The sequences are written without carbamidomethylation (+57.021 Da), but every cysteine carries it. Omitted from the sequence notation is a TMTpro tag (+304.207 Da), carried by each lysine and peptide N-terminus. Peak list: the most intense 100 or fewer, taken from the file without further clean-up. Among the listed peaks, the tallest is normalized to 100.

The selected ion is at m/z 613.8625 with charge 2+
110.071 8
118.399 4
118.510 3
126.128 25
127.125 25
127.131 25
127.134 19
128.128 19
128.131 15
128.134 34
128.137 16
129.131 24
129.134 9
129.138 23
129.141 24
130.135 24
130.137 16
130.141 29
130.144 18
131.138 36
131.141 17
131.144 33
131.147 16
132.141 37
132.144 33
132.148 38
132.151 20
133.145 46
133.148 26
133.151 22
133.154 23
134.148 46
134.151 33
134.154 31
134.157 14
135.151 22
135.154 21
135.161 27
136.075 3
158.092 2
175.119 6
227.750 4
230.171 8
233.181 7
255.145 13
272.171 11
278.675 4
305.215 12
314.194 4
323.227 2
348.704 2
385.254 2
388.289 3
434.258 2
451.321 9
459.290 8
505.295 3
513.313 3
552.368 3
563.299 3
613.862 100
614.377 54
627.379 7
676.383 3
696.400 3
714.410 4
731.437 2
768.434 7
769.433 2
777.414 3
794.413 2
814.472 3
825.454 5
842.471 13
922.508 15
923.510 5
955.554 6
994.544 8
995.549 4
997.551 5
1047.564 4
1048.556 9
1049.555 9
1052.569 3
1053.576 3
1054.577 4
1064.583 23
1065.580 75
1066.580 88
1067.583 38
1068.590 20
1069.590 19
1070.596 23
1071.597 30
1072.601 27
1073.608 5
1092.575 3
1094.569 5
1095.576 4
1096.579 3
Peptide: PGPASQLPR
Certainty: 0.99
Modified residues: only the fixed ones
Molecular formula: C48[13C]7H92N14[15N]2O15
Theoretical neutral mass: 1225.7104 Da
Matched intensity: 66%
Bond coverage: 7 of 8
From protein: 28S rRNA (cytosine-C(5))-methyltransferase (NSUN5, Q96P11)
Residues: 128-136
Observed mass: 1225.710 Da
Order not fixed by the main ion series: P3-A4
Labelled peaks: 175.12 -> y1 | 272.17 -> y2 | 385.25 -> y3 | 513.31 -> y4 | 768.43 -> y7 | 825.45 -> y8 | 459.29 -> b2 | 627.38 -> b4 | 714.41 -> b5 | 842.47 -> b6 | 955.55 -> b7 | 158.09 -> y1-17 | 255.15 -> y2-17 | 696.40 -> b5-18 | 814.47 -> a6 | 613.86 -> precursor^2 | 305.22 -> cleaved tag | 126.13 -> tag reporter | 127.13 -> tag reporter | 127.13 -> tag reporter | 127.13 -> tag reporter | 128.13 -> tag reporter | 128.13 -> tag reporter | 128.13 -> tag reporter | 128.14 -> tag reporter | 129.13 -> tag reporter | 129.13 -> tag reporter | 129.14 -> tag reporter | 129.14 -> tag reporter | 130.14 -> tag reporter | 130.14 -> tag reporter | 130.14 -> tag reporter | 130.14 -> tag reporter | 131.14 -> tag reporter | 131.14 -> tag reporter | 131.14 -> tag reporter | 131.15 -> tag reporter | 132.14 -> tag reporter | 132.14 -> tag reporter | 132.15 -> tag reporter | 132.15 -> tag reporter | 133.15 -> tag reporter | 133.15 -> tag reporter | 133.15 -> tag reporter | 133.15 -> tag reporter | 134.15 -> tag reporter | 134.15 -> tag reporter | 134.15 -> tag reporter | 134.16 -> tag reporter | 135.15 -> tag reporter | 135.15 -> tag reporter | 135.16 -> tag reporter | 769.43 -> y7 isotope

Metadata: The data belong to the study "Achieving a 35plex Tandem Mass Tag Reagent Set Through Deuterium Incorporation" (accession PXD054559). Sample organism: Homo sapiens. Recorded for this sample: material: cells. Digestion: trypsin. Fragmentation was done with HCD.